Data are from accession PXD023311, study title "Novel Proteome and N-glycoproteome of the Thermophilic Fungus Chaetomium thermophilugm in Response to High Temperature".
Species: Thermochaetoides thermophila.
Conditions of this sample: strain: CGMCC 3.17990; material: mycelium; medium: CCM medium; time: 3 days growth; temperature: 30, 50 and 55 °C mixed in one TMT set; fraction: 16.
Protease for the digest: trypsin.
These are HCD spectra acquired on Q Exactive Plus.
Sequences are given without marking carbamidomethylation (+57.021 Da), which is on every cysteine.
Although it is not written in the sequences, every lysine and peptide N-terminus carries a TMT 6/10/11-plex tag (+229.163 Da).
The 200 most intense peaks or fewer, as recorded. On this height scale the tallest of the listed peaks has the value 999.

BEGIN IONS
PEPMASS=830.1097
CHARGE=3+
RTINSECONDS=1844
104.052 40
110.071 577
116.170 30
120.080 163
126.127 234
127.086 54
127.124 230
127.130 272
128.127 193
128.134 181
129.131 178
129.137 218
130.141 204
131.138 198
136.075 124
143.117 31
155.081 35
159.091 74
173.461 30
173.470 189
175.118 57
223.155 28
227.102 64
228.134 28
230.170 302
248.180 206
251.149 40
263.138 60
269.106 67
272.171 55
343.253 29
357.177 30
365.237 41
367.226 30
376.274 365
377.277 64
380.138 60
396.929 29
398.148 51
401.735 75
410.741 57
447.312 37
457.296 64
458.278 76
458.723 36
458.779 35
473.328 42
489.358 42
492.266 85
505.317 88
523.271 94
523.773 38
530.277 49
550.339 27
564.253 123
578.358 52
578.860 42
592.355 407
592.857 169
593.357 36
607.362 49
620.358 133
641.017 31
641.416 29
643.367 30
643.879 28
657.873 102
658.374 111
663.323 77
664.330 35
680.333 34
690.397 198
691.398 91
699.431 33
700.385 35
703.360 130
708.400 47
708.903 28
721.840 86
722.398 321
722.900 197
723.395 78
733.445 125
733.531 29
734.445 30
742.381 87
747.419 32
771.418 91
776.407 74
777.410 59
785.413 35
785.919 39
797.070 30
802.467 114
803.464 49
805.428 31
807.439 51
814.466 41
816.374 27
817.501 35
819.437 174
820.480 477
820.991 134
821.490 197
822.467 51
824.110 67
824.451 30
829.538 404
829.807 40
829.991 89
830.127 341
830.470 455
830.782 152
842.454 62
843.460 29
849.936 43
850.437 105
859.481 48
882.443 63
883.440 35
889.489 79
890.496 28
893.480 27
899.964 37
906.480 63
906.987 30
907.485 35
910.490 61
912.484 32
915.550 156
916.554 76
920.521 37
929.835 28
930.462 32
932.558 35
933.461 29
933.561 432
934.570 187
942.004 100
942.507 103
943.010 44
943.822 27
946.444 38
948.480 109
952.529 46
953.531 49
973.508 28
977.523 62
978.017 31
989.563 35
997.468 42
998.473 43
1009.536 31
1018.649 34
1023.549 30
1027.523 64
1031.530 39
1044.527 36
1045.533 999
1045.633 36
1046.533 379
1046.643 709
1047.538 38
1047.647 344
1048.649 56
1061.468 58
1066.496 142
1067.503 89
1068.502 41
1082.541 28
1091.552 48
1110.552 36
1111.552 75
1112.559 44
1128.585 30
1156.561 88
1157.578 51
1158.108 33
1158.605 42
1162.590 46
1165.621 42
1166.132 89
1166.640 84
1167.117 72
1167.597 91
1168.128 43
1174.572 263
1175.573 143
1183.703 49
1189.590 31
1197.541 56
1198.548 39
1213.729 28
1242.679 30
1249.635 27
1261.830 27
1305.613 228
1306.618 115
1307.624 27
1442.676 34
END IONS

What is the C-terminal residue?
That is lysine (K).

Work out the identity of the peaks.
376.274 = y1 +K; 505.317 = y2 +E; 690.397 = y4 +GQ; 819.437 = y5 +E; 948.480 = y6 +E; 1045.533 = y7 +P; 523.271 = y7^2+; 1174.572 = y8 +E; 1305.613 = y9 +M; 1442.676 = y10 +H; 721.840 = y10^2+; 457.296 = b2 +NI; 620.358 = b3 +Y; 733.445 = b4 +L; 820.480 = b5 +S; 933.561 = b6 +L; 1046.643 = b7 +L; 1183.703 = b8 +H; 592.355 = b8^2+; 657.873 = b9^2+ +M; 722.398 = b10^2+ +E; 899.964 = b13^2+ +PEE; 930.462 = y6-H2O; 1027.523 = y7-H2O; 1156.561 = y8-H2O; 802.467 = b5-H2O; 915.550 = b6-H2O; 1018.649 = a7; 824.110 = parent-H2O^3+; 223.155 = int. LH-CO; 227.102 = int. EP; 251.149 = int. LH; 269.106 = int. HM; 380.138 = int. HME-H2O; 398.148 = int. HME; 104.052 = immonium M; 110.071 = immonium H; 136.075 = immonium Y; 230.170 = cleaved tag; 126.127 = reporter; 127.124 = reporter; 127.130 = reporter; 128.127 = reporter; 128.134 = reporter; 129.131 = reporter; 129.137 = reporter; 130.141 = reporter; 131.138 = reporter; 377.277 = y1 isotope; 523.773 = y7^2+ isotope; 592.857 = b8^2+ isotope; 593.357 = b8^2+ 2nd isotope; 658.374 = b9^2+ isotope; 691.398 = y4 isotope; 722.900 = b10^2+ isotope; 734.445 = b4 isotope; 803.464 = b5-H2O isotope; 821.490 = b5 isotope; 824.451 = parent-H2O^3+ isotope; 916.554 = b6-H2O isotope; 934.570 = b6 isotope; 1046.533 = y7 isotope; 1047.538 = y7 2nd isotope; 1047.647 = b7 isotope; 1048.649 = b7 2nd isotope; 1175.573 = y8 isotope; 1306.618 = y9 isotope; 1307.624 = y9 2nd isotope

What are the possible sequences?
NIYLSLLHMEPEEGQEK [confident]

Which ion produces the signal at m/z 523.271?
m/z 523.271 is identified as y7^2+, representing the last 7 residues (PEEGQEK), charge 2+.